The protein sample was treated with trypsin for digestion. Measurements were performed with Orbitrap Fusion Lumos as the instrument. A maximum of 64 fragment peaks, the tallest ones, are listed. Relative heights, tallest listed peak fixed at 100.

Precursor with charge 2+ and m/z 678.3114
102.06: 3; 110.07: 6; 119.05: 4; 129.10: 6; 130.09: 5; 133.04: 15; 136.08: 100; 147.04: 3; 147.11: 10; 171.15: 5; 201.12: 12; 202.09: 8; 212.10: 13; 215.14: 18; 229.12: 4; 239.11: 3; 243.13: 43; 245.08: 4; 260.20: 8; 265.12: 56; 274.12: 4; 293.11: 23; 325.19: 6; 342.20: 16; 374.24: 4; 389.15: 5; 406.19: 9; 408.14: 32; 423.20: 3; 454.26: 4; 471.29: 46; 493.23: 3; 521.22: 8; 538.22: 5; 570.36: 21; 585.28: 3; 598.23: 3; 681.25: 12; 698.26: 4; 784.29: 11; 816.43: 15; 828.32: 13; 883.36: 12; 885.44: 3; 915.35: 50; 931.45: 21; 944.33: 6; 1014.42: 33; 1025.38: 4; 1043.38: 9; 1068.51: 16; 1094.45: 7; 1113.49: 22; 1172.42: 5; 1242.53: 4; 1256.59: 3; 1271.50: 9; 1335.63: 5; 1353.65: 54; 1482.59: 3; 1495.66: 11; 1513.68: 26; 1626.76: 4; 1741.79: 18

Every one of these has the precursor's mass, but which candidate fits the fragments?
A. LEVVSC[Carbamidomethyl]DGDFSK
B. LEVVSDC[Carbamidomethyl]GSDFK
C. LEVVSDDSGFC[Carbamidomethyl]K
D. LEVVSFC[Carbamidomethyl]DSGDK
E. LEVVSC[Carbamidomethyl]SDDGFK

Chosen: D (LEVVSFC[Carbamidomethyl]DSGDK).

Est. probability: 0.99
Labelled peaks:
imm. E: 102.06
y1-H2O: 129.10
y1-NH3: 130.09
imm. C(cam): 133.04
y1: 147.11
a2: 215.14
b2: 243.13
b3: 342.20
y4: 406.19
y5: 521.22
y6: 681.25
y7: 828.32
y8: 915.35
y9: 1014.42
y10: 1113.49
y11: 1242.53